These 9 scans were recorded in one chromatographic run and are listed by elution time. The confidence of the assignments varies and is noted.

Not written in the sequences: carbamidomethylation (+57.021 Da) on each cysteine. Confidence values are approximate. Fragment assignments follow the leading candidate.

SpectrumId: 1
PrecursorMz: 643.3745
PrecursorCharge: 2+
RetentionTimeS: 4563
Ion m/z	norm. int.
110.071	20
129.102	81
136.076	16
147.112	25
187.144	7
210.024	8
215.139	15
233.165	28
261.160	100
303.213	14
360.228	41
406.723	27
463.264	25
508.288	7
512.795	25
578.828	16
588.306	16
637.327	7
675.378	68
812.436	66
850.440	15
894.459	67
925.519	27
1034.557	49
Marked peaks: {"y1 +K": 147.112, "y2 +R": 303.213, "y6": 675.378, "y7 +H": 812.436, "y7++": 406.723, "y8 +L": 925.519, "y8++": 463.264, "y9++ +V": 512.795, "b2 +FL": 261.160, "b3 +V": 360.228, "y1-H2O": 129.102, "a2": 233.165, "Imm-H": 110.071}
First choice: FLVLHGTVDRK isolated at M+1 - 99%
Explained intensity: 71% | Backbone bonds with an ion: 6 of 10 | From protein: Lipid/polyisoprenoid-binding YceI-like domain-containing protein (PP_0891, Q88PF9)

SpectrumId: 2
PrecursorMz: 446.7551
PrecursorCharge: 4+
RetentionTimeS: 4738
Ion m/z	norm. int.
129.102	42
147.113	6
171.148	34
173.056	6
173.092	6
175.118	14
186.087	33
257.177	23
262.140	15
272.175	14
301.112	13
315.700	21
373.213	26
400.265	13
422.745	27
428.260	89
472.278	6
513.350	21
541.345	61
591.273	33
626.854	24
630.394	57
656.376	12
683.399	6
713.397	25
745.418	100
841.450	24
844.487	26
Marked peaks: {"y1 +K": 147.113, "y7": 630.394, "y7++": 315.700, "y8 +D": 745.418, "y8++": 373.213, "y9 +V": 844.487, "y9++": 422.745, "y10++ +V": 472.278, "b4": 428.260, "b5 +L": 541.345, "b6 +N(+0.98)": 656.376, "b7 +G": 713.397, "b8 +Q": 841.450, "y1-H2O": 129.102, "a4": 400.265, "a5": 513.350, "internal-N(+0.98)G": 173.056, "internal-GQ": 186.087, "internal-N(+0.98)GQ": 301.112}
First choice: LRSALN(+0.98)GQVVDGGAGLKK - 98%
Explained intensity: 78% | Backbone bonds with an ion: 9 of 17 | From protein: DNA-directed RNA polymerase subunit beta (rpoB, Q88QP2)

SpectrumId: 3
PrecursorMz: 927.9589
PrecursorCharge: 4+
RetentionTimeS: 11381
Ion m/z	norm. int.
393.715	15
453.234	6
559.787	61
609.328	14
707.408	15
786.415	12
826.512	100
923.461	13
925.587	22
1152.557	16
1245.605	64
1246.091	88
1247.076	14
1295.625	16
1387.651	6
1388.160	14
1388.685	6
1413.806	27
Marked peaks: {"y20++": 1152.557, "y22++ +GE": 1245.605, "y25++ +GQV": 1387.651, "b7": 786.415, "b7++": 393.715, "b10++ +FGQ": 559.787, "b11++ +V": 609.328, "y25++ isotope": 1388.160}
First choice: HGLLVEHFGQVGEGAVIRPPFYCDYGYNISVGR isolated at M+2 - 55%

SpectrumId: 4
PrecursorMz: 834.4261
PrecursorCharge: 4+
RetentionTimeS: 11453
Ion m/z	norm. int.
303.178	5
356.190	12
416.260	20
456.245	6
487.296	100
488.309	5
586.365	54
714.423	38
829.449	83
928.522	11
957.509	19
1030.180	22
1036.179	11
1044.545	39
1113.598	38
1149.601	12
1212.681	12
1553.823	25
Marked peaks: {"y2 +QR": 303.178, "y3 +L": 416.260, "y4 +A": 487.296, "y5 +V": 586.365, "y6 +Q": 714.423, "y7 +D": 829.449, "y8 +Q": 957.509, "y9 +S": 1044.545, "y14": 1553.823, "b3 +NIQ": 356.190}
First choice: NIQFYVHCIGNFTGKPELGISQDQVALQR isolated at M+2 - 85%
Explained intensity: 77% | Backbone bonds with an ion: 10 of 28 | From protein: Alcohol dehydrogenase, zinc-containing (PP_2827, Q88J22)

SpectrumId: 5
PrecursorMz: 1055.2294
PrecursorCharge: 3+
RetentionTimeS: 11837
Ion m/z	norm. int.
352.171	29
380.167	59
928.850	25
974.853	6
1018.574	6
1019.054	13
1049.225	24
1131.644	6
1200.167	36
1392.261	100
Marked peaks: {"y21++": 1131.644, "y22++ +H": 1200.167, "y25++ +PTW": 1392.261, "b4": 380.167, "a4": 352.171, "prec-NH3+++": 1049.225}
First choice: GGQHPTWHLLGQAQLAQLRPGAWLVNASR isolated at M+1 - 55%

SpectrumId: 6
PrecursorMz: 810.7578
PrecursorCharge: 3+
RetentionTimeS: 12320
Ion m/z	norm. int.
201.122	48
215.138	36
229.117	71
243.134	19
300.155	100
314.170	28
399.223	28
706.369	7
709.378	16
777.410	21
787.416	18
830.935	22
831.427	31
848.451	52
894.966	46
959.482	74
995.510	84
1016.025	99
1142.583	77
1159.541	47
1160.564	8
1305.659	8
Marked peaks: {"y12++": 709.378, "y14++ +GV": 787.416, "y15++ +S": 830.935, "y16++ +Q": 894.966, "y17++ +E": 959.482, "y18++ +L": 1016.025, "b2 +DI": 229.117, "b3 +A": 300.155, "b4 +V": 399.223, "b10-NH3": 995.510, "a2": 201.122, "internal-LE-CO": 215.138, "internal-LE": 243.134}
First choice: DIAVLEQSGVPYELLDRDGIAR isolated at M+1 - 90%
Explained intensity: 70% | Backbone bonds with an ion: 8 of 21 | From protein: D-amino acid dehydrogenase 2 (dadA2, Q88CB1)

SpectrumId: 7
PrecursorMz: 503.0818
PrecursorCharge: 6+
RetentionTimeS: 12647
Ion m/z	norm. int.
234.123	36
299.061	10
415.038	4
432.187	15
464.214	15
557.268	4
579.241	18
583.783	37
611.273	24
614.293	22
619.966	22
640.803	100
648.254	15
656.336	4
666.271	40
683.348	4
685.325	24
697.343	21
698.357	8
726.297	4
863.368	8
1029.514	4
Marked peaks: {"y5": 611.273, "y6 +D": 726.297, "y7 +H": 863.368, "y7++": 432.187, "y11++": 685.325, "y15+++": 619.966, "b4": 464.214, "b5 +D": 579.241, "b6 +S": 666.271, "b6-H2O": 648.254}
First choice: KGDYDSINFINNFLHQIKHDGTYDR isolated at M+3 - 60%; else KGDYDSLNFINNFLHQIKHDGTYDR isolated at M+3 - 25%

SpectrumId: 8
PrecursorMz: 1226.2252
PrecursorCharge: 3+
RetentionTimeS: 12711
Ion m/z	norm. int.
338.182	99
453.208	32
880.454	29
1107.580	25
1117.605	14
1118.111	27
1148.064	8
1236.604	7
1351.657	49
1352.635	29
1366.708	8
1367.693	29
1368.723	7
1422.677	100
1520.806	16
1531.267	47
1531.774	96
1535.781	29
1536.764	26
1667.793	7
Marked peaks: {"y2 +YR": 338.182, "y3 +D": 453.208, "y7": 880.454, "y9 +NL": 1107.580, "y10 +E": 1236.604, "y11 +D": 1351.657, "y12 +A": 1422.677, "y13 +I": 1535.781}
First choice: EKFIEN(+0.98)GGPNGGDGGDGGSVYMIADENLNTLVDYR isolated at M+2 - 25%; else EKFIENGGPN(+0.98)GGDGGDGGSVYMIADENLNTLVDYR isolated at M+2 - 25%; else EKFIENGGPNGGDGGDGGSVYMIADENLNTLVDYR isolated at M+3 - 5%

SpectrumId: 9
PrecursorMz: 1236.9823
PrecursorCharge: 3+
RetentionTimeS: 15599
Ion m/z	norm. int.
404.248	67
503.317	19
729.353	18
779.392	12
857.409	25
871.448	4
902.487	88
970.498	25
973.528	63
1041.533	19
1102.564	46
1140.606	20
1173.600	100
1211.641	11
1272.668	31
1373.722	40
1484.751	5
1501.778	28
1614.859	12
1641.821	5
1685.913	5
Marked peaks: {"y4": 404.248, "y5 +V": 503.317, "y9": 902.487, "y10 +A": 973.528, "y11 +E": 1102.564, "y12 +A": 1173.600, "y13 +V": 1272.668, "y14 +T": 1373.722, "y15 +Q": 1501.778, "y16 +I": 1614.859, "y17 +A": 1685.913, "b8": 729.353, "b10 +GA": 857.409, "b11 +L": 970.498, "b12 +A": 1041.533, "b13 +V": 1140.606, "b14 +A": 1211.641, "y15-NH3": 1484.751}
First choice: MAALEGGVGALAVASGM(+15.99)AAITYAIQTVAEAGDNIVSVAK isolated at M+2 - 90%
Explained intensity: 97% | Backbone bonds with an ion: 17 of 38 | From protein: O-acetylhomoserine (Thiol)-lyase (PP_2528, Q88JW9)

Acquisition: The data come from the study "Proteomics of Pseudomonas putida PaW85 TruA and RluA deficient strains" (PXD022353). The material is from Pseudomonas putida KT2440. enzyme=trypsin. Instrument used: LTQ Orbitrap XL.